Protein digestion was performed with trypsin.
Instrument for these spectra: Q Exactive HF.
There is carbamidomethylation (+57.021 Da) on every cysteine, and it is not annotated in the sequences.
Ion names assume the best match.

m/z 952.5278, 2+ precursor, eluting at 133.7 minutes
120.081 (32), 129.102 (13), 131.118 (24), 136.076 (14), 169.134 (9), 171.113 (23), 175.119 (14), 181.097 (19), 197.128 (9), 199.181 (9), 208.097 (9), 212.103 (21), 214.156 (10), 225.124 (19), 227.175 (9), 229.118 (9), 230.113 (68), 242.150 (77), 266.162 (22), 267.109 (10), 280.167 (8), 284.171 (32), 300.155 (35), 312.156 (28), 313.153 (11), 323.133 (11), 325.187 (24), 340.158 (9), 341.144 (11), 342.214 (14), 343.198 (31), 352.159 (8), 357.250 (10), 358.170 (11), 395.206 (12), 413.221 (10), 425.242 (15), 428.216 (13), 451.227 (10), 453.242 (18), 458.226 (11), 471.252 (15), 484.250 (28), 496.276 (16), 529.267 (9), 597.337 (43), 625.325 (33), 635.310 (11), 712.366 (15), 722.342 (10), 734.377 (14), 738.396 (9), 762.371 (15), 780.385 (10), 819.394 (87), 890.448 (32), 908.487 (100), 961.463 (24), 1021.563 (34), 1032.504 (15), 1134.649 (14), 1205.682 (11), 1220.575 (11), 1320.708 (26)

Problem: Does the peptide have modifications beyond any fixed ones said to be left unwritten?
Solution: None.

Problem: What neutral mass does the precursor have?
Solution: Computed: 1903.041 Da. Method: (m/z − 1.00728) × 2.

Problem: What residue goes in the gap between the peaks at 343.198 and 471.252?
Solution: Taking the difference yields 128.054, in agreement with glutamine (Q), residue mass 128.059.

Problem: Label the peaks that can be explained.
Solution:
| m/z | ion |
|---|---|
| 129.102 | y1-18 |
| 214.156 | a2 |
| 225.124 | b2-17 |
| 242.150 | b2 |
| 266.162 | y2-18 |
| 284.171 | y2 |
| 300.155 | int(IDA) |
| 312.156 | int(PVD) |
| 325.187 | b3-18 |
| 340.158 | int(QTQ-18) |
| 343.198 | b3 |
| 358.170 | int(QTQ) |
| 395.206 | y3-18 |
| 413.221 | y3 |
| 425.242 | int(IPVD) |
| 428.216 | int(QIDA) |
| 451.227 | int(LAEH) |
| 453.242 | b4-18 |
| 458.226 | int(TQID) |
| 471.252 | b4 |
| 484.250 | y4 |
| 496.276 | int(PVDLA) |
| 597.337 | y5 |
| 712.366 | y6 |
| 908.487 | y8 |
| 1021.563 | y9 |
| 1134.649 | y10 |
| 1205.682 | y11 |
| 1320.708 | y12 |

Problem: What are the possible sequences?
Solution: IQTQIDAIIPVDLAEHK [firm]

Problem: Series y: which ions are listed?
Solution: y2, y3, y4, y5, y6, y8, y9, y10, y11 and y12.

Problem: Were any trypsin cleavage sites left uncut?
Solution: There are none.

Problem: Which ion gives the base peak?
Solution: That's y8 at m/z 908.487, in other words the last 8 residues (PVDLAEHK), charge 1+.